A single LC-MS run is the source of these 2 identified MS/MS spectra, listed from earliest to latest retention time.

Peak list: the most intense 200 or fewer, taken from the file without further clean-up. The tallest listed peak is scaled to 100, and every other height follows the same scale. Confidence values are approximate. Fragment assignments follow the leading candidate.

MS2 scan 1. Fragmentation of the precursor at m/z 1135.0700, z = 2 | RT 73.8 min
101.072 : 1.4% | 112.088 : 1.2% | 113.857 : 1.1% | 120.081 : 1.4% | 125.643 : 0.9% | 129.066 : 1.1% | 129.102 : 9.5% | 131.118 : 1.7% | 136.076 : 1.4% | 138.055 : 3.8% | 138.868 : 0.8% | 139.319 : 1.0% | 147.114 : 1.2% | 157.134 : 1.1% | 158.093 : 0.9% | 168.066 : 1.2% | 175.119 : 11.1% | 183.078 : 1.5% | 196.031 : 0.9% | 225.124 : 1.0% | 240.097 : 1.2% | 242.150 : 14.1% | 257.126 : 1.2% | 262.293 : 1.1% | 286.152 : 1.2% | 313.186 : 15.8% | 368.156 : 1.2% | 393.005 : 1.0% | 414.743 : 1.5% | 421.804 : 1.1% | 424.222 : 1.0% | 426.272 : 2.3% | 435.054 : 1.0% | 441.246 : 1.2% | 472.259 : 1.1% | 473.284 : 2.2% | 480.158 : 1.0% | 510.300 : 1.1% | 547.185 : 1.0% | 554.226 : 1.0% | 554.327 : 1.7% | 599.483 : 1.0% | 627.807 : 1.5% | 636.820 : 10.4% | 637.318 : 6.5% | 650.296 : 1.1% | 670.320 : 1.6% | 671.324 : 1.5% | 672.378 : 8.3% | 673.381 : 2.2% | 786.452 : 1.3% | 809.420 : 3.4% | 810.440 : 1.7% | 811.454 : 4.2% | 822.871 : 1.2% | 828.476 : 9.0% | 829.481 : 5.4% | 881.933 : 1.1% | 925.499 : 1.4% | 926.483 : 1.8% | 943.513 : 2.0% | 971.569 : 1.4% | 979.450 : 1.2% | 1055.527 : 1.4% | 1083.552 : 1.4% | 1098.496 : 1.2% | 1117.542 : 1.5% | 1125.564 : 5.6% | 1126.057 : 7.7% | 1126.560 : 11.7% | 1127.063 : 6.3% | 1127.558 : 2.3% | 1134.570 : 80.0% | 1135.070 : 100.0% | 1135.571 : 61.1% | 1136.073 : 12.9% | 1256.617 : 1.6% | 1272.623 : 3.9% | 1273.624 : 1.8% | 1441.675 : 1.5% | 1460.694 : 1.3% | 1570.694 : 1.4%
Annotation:
Q immonium: 101.072
R-NH3 immonium: 112.088
y1-NH3+: 158.093
y1+: 175.119
b2-NH3+: 225.124
b2+: 242.150
internal QQ: 257.126
y2-NH3+: 286.152
b3+: 313.186
b4+: 426.272
internal QALQ: 441.246
y4+: 473.284
b5+: 554.327
y11-H2O++: 627.807
y11++: 636.820
y11++ M+1: 637.318
y6+: 672.378
y6+ M+1: 673.381
b7+: 810.440
y7-NH3+: 811.454
y7+: 828.476
y7+ M+1: 829.481
y8-H2O+: 925.499
y8-NH3+: 926.483
y8+: 943.513
y9-NH3+: 1055.527
b10+: 1125.564
y10-NH3+: 1126.560
y10-NH3+ M+1: 1127.558
precursor++: 1134.570
precursor++ M+1: 1135.070
precursor++ M+2: 1135.571
precursor++ M+3: 1136.073
y11+: 1272.623
y11+ M+1: 1273.624
y13-NH3+: 1441.675
Likeliest peptide: IQALQQQADEAEDRAQGLQR selected as M+1
ID confidence: 0.90
Monoisotopic mass: 2267.1254 Da
Stretches of unproven order: I1-Q2, A8-D9, A11-E12, A15-Q16, G17-Q19

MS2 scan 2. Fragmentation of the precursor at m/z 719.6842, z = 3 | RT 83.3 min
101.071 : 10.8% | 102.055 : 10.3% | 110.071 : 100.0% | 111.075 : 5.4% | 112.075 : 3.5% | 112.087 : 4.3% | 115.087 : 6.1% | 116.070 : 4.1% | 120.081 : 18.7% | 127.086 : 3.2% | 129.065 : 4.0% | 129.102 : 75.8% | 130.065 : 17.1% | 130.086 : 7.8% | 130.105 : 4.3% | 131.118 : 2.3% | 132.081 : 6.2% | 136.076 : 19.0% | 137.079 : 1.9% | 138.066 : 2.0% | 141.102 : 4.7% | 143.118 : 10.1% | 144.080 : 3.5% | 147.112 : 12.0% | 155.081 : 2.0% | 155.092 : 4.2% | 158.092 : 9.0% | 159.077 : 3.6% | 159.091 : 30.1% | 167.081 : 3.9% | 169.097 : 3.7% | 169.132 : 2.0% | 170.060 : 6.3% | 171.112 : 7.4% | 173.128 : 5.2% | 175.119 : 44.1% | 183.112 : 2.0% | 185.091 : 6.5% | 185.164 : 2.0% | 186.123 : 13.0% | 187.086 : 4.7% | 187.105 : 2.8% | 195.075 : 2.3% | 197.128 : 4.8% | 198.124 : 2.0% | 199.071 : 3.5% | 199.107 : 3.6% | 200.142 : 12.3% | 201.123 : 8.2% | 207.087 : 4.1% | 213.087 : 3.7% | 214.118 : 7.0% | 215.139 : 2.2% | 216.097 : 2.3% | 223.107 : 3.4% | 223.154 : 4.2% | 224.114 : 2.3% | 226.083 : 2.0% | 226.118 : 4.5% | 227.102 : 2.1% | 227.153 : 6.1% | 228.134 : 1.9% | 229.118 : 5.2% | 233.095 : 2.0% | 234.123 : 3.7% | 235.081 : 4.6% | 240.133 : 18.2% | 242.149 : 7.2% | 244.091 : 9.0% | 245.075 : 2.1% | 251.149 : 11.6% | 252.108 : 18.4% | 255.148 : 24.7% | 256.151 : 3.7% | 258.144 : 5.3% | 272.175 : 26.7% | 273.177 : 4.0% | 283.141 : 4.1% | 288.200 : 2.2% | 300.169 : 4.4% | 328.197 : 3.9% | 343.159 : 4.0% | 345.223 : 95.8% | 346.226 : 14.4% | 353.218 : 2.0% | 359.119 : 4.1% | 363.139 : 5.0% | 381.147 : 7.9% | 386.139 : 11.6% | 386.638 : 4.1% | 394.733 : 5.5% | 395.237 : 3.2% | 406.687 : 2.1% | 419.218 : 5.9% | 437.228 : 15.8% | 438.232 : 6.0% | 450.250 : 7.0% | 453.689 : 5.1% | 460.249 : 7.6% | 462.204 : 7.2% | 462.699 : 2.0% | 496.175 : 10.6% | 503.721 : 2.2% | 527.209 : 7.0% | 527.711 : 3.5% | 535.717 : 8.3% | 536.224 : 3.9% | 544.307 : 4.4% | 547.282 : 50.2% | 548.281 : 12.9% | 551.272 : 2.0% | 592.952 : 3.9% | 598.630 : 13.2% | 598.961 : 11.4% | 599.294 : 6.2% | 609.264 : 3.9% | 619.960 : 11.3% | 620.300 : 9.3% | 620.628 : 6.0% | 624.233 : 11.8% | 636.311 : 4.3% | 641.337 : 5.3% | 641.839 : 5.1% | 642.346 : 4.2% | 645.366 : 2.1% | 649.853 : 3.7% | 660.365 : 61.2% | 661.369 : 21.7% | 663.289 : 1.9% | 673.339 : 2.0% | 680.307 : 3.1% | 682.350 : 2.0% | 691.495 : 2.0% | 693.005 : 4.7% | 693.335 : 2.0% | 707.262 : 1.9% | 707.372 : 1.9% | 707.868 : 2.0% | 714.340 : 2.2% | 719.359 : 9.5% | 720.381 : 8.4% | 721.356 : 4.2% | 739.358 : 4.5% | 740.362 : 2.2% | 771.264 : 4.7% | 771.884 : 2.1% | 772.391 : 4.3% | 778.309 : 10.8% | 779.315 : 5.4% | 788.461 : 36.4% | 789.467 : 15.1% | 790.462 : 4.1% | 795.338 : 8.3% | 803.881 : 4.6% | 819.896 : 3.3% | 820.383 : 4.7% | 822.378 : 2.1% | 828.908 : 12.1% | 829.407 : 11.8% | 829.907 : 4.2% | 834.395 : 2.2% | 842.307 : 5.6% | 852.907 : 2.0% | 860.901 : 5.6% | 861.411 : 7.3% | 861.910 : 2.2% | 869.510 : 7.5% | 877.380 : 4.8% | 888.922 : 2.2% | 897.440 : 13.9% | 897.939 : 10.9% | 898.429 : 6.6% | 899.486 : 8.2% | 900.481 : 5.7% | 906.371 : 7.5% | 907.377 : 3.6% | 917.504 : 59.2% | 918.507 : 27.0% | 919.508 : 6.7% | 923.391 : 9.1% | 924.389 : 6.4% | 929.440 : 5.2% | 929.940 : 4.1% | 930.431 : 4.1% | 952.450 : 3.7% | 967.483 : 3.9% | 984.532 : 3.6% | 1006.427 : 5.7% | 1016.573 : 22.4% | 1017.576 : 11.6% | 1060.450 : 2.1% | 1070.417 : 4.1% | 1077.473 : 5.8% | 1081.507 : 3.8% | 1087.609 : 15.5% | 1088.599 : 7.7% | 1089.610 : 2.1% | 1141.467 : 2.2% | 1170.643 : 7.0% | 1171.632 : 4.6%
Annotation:
Q immonium: 101.071
E immonium: 102.055
H immonium: 110.071
H immonium M+1: 111.075
R-NH3 immonium: 112.087
internal AV-CO: 143.118
y1-NH3+: 158.092
W immonium: 159.091
internal AV: 171.112
internal LS-CO: 173.128
y1+: 175.119
internal LS-H2O: 183.112
internal LS: 201.123
internal NE-CO: 216.097
internal LH-CO: 223.154
internal HN-CO: 224.114
internal NE-H2O: 226.083
internal VE: 229.118
internal EK-H2O: 240.133
internal NE: 244.091
internal ED: 245.075
internal LH: 251.149
internal HN: 252.108
internal EK: 258.144
a2+: 272.175
a2+ M+1: 273.177
y2+: 288.200
b2+: 300.169
y3-NH3+: 328.197
y3+: 345.223
y3+ M+1: 346.226
internal NED: 359.119
internal HNE-H2O: 363.139
internal HNE: 381.147
y7++: 394.733
y7++ M+1: 395.237
b3-H2O+: 419.218
b3+: 437.228
b3+ M+1: 438.232
y8-H2O++: 450.250
b7-NH3++: 453.689
y4+: 460.249
b7++: 462.204
internal HNED: 496.175
b8-NH3++: 527.209
b8-NH3++ M+1: 527.711
b8++: 535.717
b8++ M+1: 536.224
y10++: 544.307
y5+: 547.282
y5+ M+1: 548.281
b4+: 551.272
y16+++: 619.960
y16+++ M+1: 620.300
y6+: 660.365
y6+ M+1: 661.369
b5-NH3+: 663.289
y12-NH3++: 673.339
b5+: 680.307
y13-CH4SO++: 707.372
y13-CH4SO++ M+1: 707.868
y13++: 739.358
y14-CH4SO++: 771.884
b6-NH3+: 778.309
b6-NH3+ M+1: 779.315
y7+: 788.461
y7+ M+1: 789.467
b6+: 795.338
y14++: 803.881
y15-CH4SO++: 828.908
y15-CH4SO++ M+1: 829.407
y15-CH4SO++ M+2: 829.907
y15++: 860.901
y15++ M+1: 861.411
y15++ M+2: 861.910
y16-CH4SO++: 897.440
y16-CH4SO++ M+1: 897.939
y8-H2O+: 899.486
b7-NH3+: 906.371
b7-NH3+ M+1: 907.377
y8+: 917.504
y8+ M+1: 918.507
y8+ M+2: 919.508
b7+: 923.391
b7+ M+1: 924.389
y16++: 929.440
y16++ M+1: 929.940
b8-CH4SO+: 1006.427
y9+: 1016.573
y9+ M+1: 1017.576
b8+: 1070.417
b9-CH4SO+: 1077.473
y10+: 1087.609
b9+: 1141.467
y11-CH4SO+: 1170.643
Likeliest peptide: WLHNEDQM(ox)AVEKLSDGIR
ID confidence: 0.99
Monoisotopic mass: 2156.0321 Da
Stretches of unproven order: W1-L2

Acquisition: The sample is from Homo sapiens. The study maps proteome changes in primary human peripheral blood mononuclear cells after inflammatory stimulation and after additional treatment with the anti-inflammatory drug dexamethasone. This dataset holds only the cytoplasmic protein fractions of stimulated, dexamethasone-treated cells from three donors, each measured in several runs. Cytoplasmic protein fraction of PBMCs, tryptic digest, shotgun LC-MS/MS on a Q Exactive. Sample conditions: material: peripheral blood mononuclear cells; treatment: inflammatory stimulation plus dexamethasone; extract: cytoplasmic proteins. Protein digestion was performed with trypsin. The fragments were produced by HCD.